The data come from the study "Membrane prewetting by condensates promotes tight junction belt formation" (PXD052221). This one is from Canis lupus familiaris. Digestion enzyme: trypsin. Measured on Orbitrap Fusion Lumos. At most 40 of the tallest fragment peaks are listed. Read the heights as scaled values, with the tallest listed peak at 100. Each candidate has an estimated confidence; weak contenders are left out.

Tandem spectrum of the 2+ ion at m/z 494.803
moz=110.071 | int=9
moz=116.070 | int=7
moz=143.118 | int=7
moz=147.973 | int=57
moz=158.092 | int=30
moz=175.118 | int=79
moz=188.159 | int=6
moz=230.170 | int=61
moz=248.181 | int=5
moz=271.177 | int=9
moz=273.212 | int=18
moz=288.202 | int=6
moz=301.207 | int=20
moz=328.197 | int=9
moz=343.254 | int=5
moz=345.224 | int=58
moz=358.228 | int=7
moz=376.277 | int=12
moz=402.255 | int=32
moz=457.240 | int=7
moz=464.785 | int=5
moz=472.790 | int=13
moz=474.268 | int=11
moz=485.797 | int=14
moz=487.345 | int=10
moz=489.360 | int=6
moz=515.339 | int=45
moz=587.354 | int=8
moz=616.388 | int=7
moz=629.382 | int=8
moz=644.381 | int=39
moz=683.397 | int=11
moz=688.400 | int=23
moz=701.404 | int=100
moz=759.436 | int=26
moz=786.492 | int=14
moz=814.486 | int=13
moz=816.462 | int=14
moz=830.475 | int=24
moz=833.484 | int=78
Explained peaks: 175.12 = y1, 288.20 = y2, 345.22 = y3, 474.27 = y4, 587.35 = y5, 688.40 = y6, 301.21 = b1, 402.26 = b2, 515.34 = b3, 644.38 = b4, 701.40 = b5, 814.49 = b6, 158.09 = y1-NH3, 271.18 = y2-NH3, 328.20 = y3-NH3, 457.24 = y4-NH3, 683.40 = b5-H2O, 273.21 = a1, 487.35 = a3, 616.39 = a4, 786.49 = a6, 485.80 = precursor-H2O^2, 230.17 = whole tag
Best match: [TMT6plex]-ATLEGLR
P(correct): 99%
Chemical formula: C40[13C]4H78N11[15N]O13
Theoretical neutral mass: 987.5916 Da
Share of listed intensity explained: 68%
Backbone bonds with an ion: 6 of 6
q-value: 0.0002
Protein's organism: Canis lupus
Measured neutral mass: 987.591 Da
Order not shown by the fragments: none